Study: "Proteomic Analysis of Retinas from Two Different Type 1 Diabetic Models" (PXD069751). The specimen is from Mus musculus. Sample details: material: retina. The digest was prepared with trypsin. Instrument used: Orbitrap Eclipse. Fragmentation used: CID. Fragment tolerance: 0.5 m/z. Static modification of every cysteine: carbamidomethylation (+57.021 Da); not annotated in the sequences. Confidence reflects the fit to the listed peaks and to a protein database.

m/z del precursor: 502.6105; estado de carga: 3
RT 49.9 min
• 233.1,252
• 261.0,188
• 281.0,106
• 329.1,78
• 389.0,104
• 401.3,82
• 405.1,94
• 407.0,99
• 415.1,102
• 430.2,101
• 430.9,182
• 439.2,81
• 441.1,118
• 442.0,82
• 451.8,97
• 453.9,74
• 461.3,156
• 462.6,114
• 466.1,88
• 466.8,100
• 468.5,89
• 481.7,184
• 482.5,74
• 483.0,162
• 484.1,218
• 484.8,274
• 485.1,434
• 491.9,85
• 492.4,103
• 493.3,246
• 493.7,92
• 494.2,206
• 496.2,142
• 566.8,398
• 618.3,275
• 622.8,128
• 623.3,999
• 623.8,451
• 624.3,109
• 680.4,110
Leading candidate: unidentified
Neutral mass: 1504.810 Da